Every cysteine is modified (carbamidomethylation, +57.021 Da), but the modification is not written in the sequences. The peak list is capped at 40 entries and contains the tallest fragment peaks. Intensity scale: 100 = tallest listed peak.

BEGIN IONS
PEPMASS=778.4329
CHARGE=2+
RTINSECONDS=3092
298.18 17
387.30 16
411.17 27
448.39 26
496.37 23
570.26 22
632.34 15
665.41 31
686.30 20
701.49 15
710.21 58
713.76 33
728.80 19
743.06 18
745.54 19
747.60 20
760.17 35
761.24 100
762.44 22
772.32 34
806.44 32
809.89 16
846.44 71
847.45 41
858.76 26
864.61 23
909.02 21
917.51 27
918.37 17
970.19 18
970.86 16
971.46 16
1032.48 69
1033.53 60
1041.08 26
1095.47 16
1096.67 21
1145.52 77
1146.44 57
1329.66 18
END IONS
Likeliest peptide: LIAILDAPTLSADDK
Posterior probability: 0.99
Other candidates: none
Chemical formula: C69H118N16O24
Calculated monoisotopic mass: 1554.8505 Da
Error: +0.5 ppm
Bonds covered: 7 of 14
Precursor neutral mass: 1554.851 Da
Residues the ladder does not order: P8-S11, A12-K15
Peak labels:
m/z 298.18: b3+
m/z 411.17: b4+
m/z 448.39: y4+
m/z 496.37: a5+
m/z 665.41: y13++
m/z 710.21: b7+
m/z 846.44: y8+
m/z 847.45: y8+ isotope
m/z 917.51: y9+
m/z 918.37: y9+ isotope
m/z 1032.48: y10+
m/z 1145.52: y11+
m/z 1146.44: y11+ isotope
m/z 1329.66: y13+

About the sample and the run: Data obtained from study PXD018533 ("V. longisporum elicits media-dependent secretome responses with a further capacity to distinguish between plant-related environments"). Origin (species): Verticillium longisporum. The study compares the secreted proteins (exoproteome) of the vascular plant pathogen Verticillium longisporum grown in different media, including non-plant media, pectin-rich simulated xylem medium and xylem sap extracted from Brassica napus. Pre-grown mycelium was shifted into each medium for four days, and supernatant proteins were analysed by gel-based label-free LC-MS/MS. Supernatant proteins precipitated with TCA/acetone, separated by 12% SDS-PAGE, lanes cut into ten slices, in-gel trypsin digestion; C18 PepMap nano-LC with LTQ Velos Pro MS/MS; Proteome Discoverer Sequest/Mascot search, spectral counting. Recorded for this sample: strain: Vl43; material: culture supernatant (exoproteome); medium: simulated xylem medium; time: 4 days in test medium after 4 days pre-culture. The sample was digested using trypsin. MS/MS on LTQ Orbitrap Velos, fragmentation by CID. Low-resolution MS/MS; allow 0.5 m/z on fragment masses.